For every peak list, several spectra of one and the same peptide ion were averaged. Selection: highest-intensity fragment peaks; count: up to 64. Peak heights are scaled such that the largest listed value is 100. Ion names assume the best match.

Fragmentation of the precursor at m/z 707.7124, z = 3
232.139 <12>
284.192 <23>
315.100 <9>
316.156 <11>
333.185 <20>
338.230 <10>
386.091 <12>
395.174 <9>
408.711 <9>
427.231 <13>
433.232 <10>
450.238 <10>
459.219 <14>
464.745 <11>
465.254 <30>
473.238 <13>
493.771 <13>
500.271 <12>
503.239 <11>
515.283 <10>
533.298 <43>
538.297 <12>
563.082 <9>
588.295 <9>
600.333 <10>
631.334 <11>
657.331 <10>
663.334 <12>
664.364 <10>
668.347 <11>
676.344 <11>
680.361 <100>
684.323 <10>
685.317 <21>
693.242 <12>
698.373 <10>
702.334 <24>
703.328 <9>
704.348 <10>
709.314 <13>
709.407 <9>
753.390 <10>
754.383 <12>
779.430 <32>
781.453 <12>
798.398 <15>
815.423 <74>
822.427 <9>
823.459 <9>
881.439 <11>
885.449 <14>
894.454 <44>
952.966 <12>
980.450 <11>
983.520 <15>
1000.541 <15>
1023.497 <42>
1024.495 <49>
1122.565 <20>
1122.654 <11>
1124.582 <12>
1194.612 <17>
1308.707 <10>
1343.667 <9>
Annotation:
y2+ +GR: 232.139
y3+ +T: 333.185
y5+ +SI: 533.298
y6+ +F: 680.361
y7+ +V: 779.430
y8+ +D: 894.454
y9+ +E: 1023.497
y10+ +V: 1122.565
y17+++: 631.334
b6+: 702.334
b7+ +L: 815.423
y3-NH3+: 316.156
y5-H2O+: 515.283
y6-NH3+: 663.334
y9-H2O++: 503.239
y11-H2O++: 588.295
b6-H2O+: 684.323
b6-NH3+: 685.317
b7-NH3+: 798.398
int. LAV: 284.192
int. DLPF: 473.238
b6+ isotope: 703.328
y9+ isotope: 1024.495
Leading candidate: QTDLPFLLAVEDVFSITGR (confident)
Elemental formula: C97H153N23O30 | Share of listed intensity explained: 56%

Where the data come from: Sample source (organism): Zea mays. Fragmentation technique: CID.